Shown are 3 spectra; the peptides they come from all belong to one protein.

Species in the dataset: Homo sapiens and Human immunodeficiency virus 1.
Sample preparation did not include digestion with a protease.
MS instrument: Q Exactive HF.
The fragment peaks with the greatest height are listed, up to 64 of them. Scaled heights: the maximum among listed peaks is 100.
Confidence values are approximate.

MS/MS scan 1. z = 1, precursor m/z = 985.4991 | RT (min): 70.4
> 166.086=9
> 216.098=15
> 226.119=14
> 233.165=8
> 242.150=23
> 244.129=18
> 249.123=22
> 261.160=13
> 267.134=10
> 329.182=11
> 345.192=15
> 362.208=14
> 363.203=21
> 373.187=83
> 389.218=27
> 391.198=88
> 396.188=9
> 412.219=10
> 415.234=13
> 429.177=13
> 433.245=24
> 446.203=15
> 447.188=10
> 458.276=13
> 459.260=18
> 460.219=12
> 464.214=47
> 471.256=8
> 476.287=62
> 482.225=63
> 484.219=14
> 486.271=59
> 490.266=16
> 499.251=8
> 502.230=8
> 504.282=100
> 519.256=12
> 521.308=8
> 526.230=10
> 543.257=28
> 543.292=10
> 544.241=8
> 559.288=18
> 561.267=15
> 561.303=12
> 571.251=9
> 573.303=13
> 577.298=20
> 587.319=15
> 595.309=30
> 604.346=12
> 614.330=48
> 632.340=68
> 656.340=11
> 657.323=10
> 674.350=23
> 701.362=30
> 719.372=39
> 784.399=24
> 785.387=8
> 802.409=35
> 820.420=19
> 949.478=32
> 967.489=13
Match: AATFIQSTF (very strong)
Labelled peaks:
166.086: y(1)
216.098: QS internal
233.165: FI-CO internal
242.150: IQ internal
244.129: b(3)
249.123: y(2)-H2O
261.160: FI internal
267.134: y(2)
329.182: IQS internal
362.208: TFI internal
363.203: a(4)
373.187: b(4)-H2O
389.218: FIQ internal
391.198: b(4)
433.245: ATFI internal
464.214: y(4)-H2O
476.287: a(5)
482.225: y(4)
486.271: b(5)-H2O
490.266: TFIQ internal
504.282: b(5)
577.298: y(5)-H2O
595.309: y(5)
604.346: a(6)
614.330: b(6)-H2O
632.340: b(6)
701.362: b(7)-H2O
719.372: b(7)
802.409: b(8)-H2O
820.420: b(8)
967.489: prec-H2O

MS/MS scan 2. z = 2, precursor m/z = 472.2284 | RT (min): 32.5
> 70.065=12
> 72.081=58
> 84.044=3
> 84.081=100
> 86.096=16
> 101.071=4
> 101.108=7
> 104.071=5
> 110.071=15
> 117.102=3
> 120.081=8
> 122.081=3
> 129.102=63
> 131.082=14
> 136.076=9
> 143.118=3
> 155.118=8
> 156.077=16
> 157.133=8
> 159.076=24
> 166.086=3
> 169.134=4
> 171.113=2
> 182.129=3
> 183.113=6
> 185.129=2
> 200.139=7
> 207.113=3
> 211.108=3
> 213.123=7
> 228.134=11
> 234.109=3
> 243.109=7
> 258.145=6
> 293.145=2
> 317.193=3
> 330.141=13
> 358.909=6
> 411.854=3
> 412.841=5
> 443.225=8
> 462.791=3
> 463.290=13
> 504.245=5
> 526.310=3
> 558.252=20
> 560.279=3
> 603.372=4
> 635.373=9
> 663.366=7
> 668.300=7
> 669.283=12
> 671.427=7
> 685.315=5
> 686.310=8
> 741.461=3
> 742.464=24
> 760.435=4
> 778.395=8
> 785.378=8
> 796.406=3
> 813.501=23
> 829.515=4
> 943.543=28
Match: SAVQDISSH (very strong)
Labelled peaks:
72.081: imm(V)
84.044: imm(Q-NH3)
86.096: imm(L/I)
101.071: imm(Q)
110.071: imm(H)
131.082: a(2)
156.077: y(1)
159.076: b(2)
243.109: y(2)
258.145: b(3)
330.141: y(3)
443.225: y(4)
558.252: y(5)
668.300: y(6)-H2O
669.283: y(6)-NH3
686.310: y(6)
785.378: y(7)

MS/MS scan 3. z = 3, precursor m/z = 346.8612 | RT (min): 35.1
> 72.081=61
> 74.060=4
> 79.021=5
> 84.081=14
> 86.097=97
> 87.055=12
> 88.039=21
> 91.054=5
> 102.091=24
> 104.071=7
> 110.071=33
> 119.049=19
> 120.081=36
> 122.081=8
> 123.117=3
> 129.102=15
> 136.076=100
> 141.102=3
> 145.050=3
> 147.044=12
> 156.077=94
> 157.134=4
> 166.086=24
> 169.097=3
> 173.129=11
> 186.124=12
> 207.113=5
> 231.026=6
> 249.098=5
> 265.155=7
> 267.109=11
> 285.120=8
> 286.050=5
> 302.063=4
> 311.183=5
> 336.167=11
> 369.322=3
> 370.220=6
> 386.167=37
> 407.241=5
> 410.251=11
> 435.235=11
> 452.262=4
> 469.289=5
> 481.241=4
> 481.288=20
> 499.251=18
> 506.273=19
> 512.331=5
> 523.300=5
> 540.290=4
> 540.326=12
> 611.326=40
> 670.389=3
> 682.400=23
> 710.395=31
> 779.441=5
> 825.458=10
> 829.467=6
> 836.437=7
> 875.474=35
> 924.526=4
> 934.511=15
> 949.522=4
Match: NVRVAITEH (very strong)
Labelled peaks:
72.081: imm(V)
74.060: imm(T)
86.097: imm(L/I)
87.055: a(1)
110.071: imm(H)
156.077: y(1)
186.124: a(2)
267.109: y(2)-H2O
285.120: y(2)
370.220: b(3)
386.167: y(3)
452.262: b(4)-NH3
469.289: b(4)
481.241: y(4)-H2O
499.251: y(4)
512.331: a(5)
523.300: b(5)-NH3
540.326: b(5)
825.458: y(7)
924.526: y(8)

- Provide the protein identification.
  Abnormal spindle-like microcephaly-associated protein (ASPM, Q8IZT6, Homo sapiens).